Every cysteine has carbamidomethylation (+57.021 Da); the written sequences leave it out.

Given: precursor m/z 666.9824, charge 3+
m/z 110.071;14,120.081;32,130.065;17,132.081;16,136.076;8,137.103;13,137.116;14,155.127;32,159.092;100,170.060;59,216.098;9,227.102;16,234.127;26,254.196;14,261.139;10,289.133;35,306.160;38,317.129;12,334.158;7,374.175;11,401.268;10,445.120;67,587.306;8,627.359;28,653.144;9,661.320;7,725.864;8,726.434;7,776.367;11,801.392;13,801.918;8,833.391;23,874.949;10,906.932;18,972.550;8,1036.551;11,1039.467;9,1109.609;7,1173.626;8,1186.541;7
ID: WFNTNYHYM[+15.9949]VPEFVK[+8.0142] (prob. 98%)
Modifications: oxidation on M9 and a heavy SILAC label on K15 | Formula: C90[13C]6H127N19[15N]2O24S | Calculated monoisotopic mass: 1997.9226 Da | Mass error: +1.4 ppm | Cleavages seen: 9 of 14 | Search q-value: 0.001 | Precursor neutral mass: 1997.925 Da
Fragment ions: y(1) +K[+8.0142] 155.127 | y(2) +V 254.196 | y(3) +F 401.268 | y(5) +PE 627.359 | y(6) +V 726.434 | y(9) 2+ +HYM[+15.9949] 587.306 | y(12) 2+ +TNY 776.367 | y(13) 2+ +N 833.391 | y(14) 2+ +F 906.932 | b(2) +WF 334.158 | y(1)-H2O 137.116 | y(13)-CH4SO 2+ 801.392 | a(2) 306.160 | internal NT 216.098 | internal PE 227.102 | internal PEF 374.175 | imm(H) 110.071 | imm(F) 120.081 | imm(Y) 136.076 | imm(W) 159.092

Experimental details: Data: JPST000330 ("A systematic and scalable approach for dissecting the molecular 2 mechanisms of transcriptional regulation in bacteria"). Source species: Escherichia coli. Digestion was done with trypsin. Acquired on LTQ Orbitrap Elite with HCD.